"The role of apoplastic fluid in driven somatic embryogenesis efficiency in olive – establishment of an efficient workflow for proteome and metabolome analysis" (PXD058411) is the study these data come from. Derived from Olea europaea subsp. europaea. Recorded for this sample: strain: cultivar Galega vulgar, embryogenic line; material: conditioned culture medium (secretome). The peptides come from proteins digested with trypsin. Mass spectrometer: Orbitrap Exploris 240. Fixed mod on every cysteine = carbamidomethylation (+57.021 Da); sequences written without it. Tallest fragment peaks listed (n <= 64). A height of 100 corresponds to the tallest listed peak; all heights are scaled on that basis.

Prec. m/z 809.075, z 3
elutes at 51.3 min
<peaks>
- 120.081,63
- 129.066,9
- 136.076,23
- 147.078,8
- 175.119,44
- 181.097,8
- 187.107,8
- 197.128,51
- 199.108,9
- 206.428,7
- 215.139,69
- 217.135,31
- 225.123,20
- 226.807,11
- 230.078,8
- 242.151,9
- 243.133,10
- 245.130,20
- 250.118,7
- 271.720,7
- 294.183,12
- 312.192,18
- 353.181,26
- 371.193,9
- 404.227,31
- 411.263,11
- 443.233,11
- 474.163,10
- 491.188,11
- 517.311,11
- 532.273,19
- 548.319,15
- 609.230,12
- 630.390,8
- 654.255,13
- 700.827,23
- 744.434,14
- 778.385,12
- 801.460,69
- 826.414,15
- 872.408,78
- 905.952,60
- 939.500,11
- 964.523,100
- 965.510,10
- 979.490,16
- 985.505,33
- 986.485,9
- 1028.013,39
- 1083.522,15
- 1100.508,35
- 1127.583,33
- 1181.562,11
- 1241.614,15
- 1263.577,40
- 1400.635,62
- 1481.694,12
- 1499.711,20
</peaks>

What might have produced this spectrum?
EIQPFPTLVHYDIPQDLEDR - 99%

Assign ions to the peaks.
| m/z | ion |
|---|---|
| 175.12 | y1 |
| 532.27 | y4 |
| 872.41 | y7 |
| 985.51 | y8 |
| 1100.51 | y9 |
| 1263.58 | y10 |
| 1400.64 | y11 |
| 700.83 | y11++ |
| 1499.71 | y12 |
| 905.95 | y15++ |
| 979.49 | y16++ |
| 1028.01 | y17++ |
| 243.13 | b2 |
| 371.19 | b3 |
| 1481.69 | y12-H2O |
| 1083.52 | y18-NH3++ |
| 225.12 | b2-H2O |
| 353.18 | b3-H2O |
| 215.14 | a2 |
| 181.10 | int. PT-H2O |
| 199.11 | int. PT |
| 217.14 | int. PF-CO |
| 242.15 | int. IQ |
| 245.13 | int. PF |
| 294.18 | int. PTL-H2O |
| 312.19 | int. PTL |
| 411.26 | int. PTLV |
| 548.32 | int. PTLVH |
| 120.08 | immonium F |
| 136.08 | immonium Y |